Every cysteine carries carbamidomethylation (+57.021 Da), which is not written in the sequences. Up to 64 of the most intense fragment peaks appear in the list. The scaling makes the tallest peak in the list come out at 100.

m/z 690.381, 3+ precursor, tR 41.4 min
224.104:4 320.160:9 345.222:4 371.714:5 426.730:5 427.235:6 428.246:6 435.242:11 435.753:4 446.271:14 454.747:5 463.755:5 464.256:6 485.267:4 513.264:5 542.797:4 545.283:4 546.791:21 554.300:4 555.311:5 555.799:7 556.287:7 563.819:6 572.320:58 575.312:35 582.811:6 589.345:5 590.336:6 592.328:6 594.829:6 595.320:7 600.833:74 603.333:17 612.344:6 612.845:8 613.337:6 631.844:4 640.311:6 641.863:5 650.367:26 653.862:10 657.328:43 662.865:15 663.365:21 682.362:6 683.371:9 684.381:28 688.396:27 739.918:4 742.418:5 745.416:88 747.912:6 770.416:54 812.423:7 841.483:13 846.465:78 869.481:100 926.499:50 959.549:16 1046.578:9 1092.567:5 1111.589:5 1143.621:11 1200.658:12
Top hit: DRLGNTLVGPSLTGIETVAR
Estimated confidence: 99%
Lower-ranked matches: none in contention
Chemical formula: C88H153N27O30
Explained intensity: 90%
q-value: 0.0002
Taxon: Mycobacterium phage
Precursor neutral mass: 2068.121 Da
Order not fixed by the main ion series: D1-N5, V18-R20
Matched peaks: 320.160: b6-H2O++ | 345.222: y3 | 426.730: b8-NH3++ | 428.246: int. NTLV | 435.242: b8++ | 446.271: y4 | 454.747: b9-H2O++ | 463.755: b9++ | 464.256: b9++ isotope | 546.791: b11-H2O++ | 555.799: b11++ | 556.287: b5 | 563.819: y11-NH3++ | 572.320: y11++ | 575.312: y5 | 592.328: y12-NH3++ | 600.833: y12++ | 603.333: b12-H2O++ | 612.344: b12++ | 612.845: b12++ isotope | 640.311: b6-NH3 | 641.863: y13-NH3++ | 650.367: y13++ | 653.862: b13-H2O++ | 657.328: b6 | 662.865: b13++ | 663.365: b13++ isotope | 682.362: b14-H2O++ | 684.381: prec-H2O+++ | 688.396: y6 | 742.418: a7 | 745.416: y7 | 747.912: b15++ | 770.416: b7 | 812.423: b16++ | 841.483: a8 | 846.465: y8 | 869.481: b8 | 926.499: b9 | 959.549: y9 | 1046.578: y10 | 1092.567: b11-H2O | 1143.621: y11 | 1200.658: y12

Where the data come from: This sample is of Mycobacterium phage Bxb1 origin. Sample details: material: purified phage particles; extract: SDS lysate, S-trap tryptic digest. Cleavage enzyme: trypsin. Instrument = timsTOF Pro 2.